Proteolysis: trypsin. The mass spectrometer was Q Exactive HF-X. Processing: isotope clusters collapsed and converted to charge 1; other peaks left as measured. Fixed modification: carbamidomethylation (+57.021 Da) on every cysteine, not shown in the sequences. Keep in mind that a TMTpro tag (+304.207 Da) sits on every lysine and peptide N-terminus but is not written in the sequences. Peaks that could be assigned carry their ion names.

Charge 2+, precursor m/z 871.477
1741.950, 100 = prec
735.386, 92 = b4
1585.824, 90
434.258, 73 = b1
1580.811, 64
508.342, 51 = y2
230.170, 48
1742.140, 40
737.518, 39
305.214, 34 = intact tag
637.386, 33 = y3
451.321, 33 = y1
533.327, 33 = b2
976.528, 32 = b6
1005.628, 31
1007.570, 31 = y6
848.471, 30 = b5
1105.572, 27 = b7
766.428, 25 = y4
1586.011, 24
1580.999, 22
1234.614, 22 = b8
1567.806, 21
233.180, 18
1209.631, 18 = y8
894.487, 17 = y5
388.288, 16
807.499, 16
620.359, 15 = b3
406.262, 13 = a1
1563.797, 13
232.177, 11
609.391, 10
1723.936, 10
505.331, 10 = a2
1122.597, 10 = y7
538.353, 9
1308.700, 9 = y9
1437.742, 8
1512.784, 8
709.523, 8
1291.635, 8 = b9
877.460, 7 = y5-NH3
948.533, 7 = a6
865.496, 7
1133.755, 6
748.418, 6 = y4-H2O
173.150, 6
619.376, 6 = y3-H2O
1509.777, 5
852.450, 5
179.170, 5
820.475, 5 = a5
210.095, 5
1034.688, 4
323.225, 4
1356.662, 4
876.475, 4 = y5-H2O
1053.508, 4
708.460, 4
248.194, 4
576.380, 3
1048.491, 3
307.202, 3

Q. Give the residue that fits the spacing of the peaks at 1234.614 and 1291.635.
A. The peaks are 57.021 apart, matching glycine (G) with residue mass 57.021.

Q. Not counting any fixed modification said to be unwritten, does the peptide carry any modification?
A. None to report.

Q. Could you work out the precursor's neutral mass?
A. With 1.00728 as the proton mass, (m/z − 1.00728) × 2 = 1740.939 Da.

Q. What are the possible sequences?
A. EVSDLQEEGK (confident, 99%)

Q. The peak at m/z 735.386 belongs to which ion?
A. It is b4 at m/z 735.386: the first 4 residues (EVSD), charge 1+.